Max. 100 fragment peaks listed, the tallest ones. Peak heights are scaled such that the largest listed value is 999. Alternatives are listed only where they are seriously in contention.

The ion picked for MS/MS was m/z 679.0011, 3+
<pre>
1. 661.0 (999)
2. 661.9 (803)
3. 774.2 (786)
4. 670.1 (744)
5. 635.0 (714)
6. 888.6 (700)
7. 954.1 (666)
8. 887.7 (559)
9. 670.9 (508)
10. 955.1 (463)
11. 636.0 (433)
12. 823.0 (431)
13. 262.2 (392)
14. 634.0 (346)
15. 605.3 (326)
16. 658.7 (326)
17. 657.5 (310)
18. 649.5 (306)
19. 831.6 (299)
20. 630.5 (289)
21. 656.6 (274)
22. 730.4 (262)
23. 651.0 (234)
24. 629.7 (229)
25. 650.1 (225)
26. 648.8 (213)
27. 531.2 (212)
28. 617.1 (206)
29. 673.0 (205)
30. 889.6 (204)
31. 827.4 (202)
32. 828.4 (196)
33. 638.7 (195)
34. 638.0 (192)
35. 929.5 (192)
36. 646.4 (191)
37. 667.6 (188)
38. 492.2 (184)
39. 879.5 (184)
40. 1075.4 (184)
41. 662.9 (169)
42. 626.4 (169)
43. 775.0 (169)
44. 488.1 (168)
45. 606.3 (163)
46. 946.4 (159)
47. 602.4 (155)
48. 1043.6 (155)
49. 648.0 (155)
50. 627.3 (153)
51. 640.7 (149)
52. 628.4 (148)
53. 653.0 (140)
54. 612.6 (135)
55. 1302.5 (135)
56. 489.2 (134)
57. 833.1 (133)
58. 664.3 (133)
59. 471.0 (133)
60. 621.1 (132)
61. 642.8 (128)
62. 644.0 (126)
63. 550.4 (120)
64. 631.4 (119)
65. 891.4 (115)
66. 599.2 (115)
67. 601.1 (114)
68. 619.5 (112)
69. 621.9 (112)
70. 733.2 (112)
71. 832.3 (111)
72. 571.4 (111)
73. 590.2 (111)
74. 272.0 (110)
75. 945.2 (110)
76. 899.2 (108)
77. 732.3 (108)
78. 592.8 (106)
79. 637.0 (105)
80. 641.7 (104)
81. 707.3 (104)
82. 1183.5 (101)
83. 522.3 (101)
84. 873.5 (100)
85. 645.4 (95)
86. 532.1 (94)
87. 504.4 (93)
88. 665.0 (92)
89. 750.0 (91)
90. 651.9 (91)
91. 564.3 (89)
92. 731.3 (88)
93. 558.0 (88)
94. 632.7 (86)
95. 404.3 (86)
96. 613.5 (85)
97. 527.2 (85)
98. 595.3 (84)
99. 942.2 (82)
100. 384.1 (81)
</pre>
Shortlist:
1. KMNDSNSSGAGGPVKITESR [99%]
Modifications: none; Monoisotopic mass: 2033.9800 Da; Mass error: +0.7 ppm; Intensity explained: 26%; Cleavages seen: 14 of 19; Source protein: Ras-related protein Rab-8B (Rab8b, P61028); Location: 176-195; Taxon: Mus musculus; Order taken from the database: N6-G9, S19-R20
Fragment matches: 262.2 y2 | 492.2 y4 | 605.3 y5 | 929.5 y8 | 1043.6 y10 | 522.3 y10^2 | 558.0 y11^2 | 730.4 y15^2 | 774.2 y16^2 | 831.6 y17^2 | 888.6 y18^2 | 954.1 y19^2 | 602.4 b13^2 | 1302.5 b14 | 823.0 b17^2 | 887.7 b18^2 | 606.3 y5 isotope

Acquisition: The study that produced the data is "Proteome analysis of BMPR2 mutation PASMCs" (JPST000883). This sample is of Mus musculus origin. Sample conditions: material: pulmonary artery smooth muscle cells; treatment: hypoxia. Digestion was done with trypsin. The peptides were measured on Orbitrap Fusion ETD. Fragment tolerance: 0.5 m/z.